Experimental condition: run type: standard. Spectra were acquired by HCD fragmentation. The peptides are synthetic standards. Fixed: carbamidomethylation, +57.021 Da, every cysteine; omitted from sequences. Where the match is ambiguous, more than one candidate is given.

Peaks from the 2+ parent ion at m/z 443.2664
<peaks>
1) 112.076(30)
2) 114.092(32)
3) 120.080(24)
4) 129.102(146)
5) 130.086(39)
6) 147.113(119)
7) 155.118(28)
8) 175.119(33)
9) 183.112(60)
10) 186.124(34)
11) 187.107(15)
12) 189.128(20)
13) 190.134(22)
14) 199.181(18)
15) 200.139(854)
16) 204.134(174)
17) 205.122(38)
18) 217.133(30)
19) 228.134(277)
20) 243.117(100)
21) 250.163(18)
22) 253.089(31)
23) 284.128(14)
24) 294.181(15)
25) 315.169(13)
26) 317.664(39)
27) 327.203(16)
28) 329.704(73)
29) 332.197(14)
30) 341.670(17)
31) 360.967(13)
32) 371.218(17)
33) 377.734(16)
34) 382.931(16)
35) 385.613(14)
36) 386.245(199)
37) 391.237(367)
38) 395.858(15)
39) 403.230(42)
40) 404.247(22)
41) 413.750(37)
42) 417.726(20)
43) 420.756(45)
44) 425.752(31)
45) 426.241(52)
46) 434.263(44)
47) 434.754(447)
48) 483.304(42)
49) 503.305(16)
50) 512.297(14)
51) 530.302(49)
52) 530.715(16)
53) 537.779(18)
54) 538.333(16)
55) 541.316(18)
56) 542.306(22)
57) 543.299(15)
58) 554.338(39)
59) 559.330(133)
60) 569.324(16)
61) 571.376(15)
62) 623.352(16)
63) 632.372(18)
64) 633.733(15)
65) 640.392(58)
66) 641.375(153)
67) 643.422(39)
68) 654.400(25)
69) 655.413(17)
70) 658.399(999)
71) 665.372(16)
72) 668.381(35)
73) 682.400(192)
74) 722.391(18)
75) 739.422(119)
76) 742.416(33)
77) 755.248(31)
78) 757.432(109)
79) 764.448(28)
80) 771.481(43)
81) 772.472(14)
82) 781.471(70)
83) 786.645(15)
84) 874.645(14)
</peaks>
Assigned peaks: 147.11 [y1] | 204.13 [y2] | 332.20 [y3] | 403.23 [y4] | 559.33 [y5] | 658.40 [y6] | 329.70 [y6²⁺] | 771.48 [y7] | 386.25 [y7²⁺] | 228.13 [b2] | 327.20 [b3] | 483.30 [b4] | 554.34 [b5] | 682.40 [b6] | 739.42 [b7] | 129.10 [y1-H2O] | 130.09 [y1-NH3] | 186.12 [y2-H2O] | 187.11 [y2-NH3] | 315.17 [y3-NH3] | 542.31 [y5-NH3] | 641.38 [y6-NH3] | 377.73 [y7-NH3²⁺] | 665.37 [b6-NH3] | 722.39 [b7-NH3] | 200.14 [a2] | 654.40 [a6] | 434.26 [parent-H2O²⁺] | 434.75 [parent-NH3²⁺]
Candidate peptides:
1. NIVRAQGK: very strong, 99%
Modifications: none; Cleavages seen: 7 of 7